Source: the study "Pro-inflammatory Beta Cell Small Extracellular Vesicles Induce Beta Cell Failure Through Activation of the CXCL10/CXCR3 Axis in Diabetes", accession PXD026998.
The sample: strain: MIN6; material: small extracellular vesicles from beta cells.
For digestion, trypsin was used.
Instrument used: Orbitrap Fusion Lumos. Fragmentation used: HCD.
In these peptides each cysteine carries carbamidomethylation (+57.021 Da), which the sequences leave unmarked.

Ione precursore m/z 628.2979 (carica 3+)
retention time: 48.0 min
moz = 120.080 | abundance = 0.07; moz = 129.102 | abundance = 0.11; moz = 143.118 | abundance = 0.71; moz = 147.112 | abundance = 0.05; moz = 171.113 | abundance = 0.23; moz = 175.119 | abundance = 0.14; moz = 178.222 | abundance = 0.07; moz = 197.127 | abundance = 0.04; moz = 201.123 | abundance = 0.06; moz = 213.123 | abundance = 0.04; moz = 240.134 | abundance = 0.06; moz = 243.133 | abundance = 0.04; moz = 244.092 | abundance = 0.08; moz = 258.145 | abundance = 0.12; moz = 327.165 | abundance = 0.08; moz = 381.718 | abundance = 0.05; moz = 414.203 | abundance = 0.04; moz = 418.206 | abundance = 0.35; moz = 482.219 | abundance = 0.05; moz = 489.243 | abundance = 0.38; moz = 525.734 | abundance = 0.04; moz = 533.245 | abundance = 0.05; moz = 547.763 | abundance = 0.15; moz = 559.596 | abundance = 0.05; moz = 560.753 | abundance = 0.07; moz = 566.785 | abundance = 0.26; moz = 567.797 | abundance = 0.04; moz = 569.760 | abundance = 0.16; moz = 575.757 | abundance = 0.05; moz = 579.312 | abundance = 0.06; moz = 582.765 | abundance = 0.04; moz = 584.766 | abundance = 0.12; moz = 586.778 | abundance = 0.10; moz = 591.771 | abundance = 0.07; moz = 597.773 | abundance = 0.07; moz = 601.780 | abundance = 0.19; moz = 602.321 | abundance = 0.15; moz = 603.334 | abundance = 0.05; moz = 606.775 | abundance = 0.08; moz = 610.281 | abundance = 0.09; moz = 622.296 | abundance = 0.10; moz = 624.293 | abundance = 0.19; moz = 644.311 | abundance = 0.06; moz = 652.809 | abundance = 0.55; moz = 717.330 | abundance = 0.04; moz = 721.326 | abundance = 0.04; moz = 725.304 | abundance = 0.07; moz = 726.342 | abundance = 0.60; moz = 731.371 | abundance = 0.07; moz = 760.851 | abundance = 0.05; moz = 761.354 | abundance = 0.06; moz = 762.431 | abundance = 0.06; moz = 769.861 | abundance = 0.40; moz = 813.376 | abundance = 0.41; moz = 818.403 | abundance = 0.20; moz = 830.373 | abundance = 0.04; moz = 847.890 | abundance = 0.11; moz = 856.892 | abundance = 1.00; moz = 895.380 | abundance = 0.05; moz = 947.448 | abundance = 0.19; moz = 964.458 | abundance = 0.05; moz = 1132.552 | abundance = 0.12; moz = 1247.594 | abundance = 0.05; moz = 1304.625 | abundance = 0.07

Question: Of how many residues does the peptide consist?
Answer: A total of 19 residues.

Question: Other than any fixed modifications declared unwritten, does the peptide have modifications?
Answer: Yes (deamidation on N8).

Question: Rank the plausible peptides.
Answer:
1. GLSSSFGN(deam)GKESELAGADR (99%)

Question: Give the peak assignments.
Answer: 120.080 (imm. F); 143.118 (a2); 171.113 (b2); 175.119 (y1); 201.123 (internal-LS); 240.134 (b3-H2O); 243.133 (internal-EL); 244.092 (internal-GAD); 258.145 (b3); 327.165 (b4-H2O); 414.203 (b5-H2O); 418.206 (y4); 489.243 (y5); 533.245 (b11 2+); 566.785 (y11 2+); 622.296 (prec-H2O 3+); 624.293 (y12 2+); 652.809 (y13 2+); 726.342 (y14 2+); 731.371 (y7); 760.851 (y15-H2O 2+); 761.354 (y15-NH3 2+); 769.861 (y15 2+); 813.376 (y16 2+); 818.403 (y8); 847.890 (y17-H2O 2+); 856.892 (y17 2+); 947.448 (y9); 1132.552 (y11); 1247.594 (y12)

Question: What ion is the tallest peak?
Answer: Ion: y17 2+. m/z: 856.892. Corresponds to the last 17 residues (SSSFGNGKESELAGADR), charge 2+.